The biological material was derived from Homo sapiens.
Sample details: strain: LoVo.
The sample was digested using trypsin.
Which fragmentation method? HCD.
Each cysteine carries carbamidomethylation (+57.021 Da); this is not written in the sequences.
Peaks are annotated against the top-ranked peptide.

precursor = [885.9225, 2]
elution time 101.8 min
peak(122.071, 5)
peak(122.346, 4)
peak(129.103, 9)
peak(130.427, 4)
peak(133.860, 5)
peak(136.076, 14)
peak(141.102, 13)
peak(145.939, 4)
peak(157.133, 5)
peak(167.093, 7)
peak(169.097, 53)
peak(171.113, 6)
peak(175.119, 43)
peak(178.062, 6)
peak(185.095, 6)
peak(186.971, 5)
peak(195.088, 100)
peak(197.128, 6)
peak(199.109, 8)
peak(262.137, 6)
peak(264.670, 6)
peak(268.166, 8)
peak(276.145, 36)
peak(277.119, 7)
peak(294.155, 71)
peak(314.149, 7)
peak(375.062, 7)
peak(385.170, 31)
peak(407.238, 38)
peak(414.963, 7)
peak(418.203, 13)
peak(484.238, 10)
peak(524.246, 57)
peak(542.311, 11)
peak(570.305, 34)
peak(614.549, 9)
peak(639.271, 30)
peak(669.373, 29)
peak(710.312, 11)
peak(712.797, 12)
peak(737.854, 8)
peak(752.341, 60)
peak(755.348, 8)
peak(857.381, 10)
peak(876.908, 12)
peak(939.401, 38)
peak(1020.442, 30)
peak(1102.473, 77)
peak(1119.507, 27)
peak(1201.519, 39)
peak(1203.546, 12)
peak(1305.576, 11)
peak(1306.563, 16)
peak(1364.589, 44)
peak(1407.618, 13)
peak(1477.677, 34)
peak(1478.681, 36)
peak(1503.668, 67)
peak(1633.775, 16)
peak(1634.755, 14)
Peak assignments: y(1)+ +R (175.12); y(4)+ +AGD (418.20); y(9)+ (939.40); y(10)+ +Y (1102.47); y(11)+ +V (1201.52); y(12)+ +Y (1364.59); y(13)+ +L (1477.68); y(15)+ +GV (1633.78); b(2)+ +HG (195.09); b(3)+ +V (294.16); b(4)+ +L (407.24); b(5)+ +Y (570.31); b(6)+ +V (669.37); b(3)-H2O+ (276.15); a(2)+ (167.09); a(5)+ (542.31); p-H2O++ (876.91); int FE (277.12); Imm-Y (136.08); y(13)+ isotope (1478.68)
Suggested sequence: HGVLYVYGGMFEAGDR
Confidence: 0.99
PTMs: none
Elemental formula: C80H115N21O23S
Theoretical neutral mass: 1769.8195 Da
Explained intensity: 53%
Bond coverage: 9 of 15
From protein: Kelch domain-containing protein 4 (KLHDC4, Q8TBB5)
Residues: 441-456
Taxon: Homo sapiens
Observed mass: 1769.830 Da
Residues the ladder does not order: G8-E12, A13-D15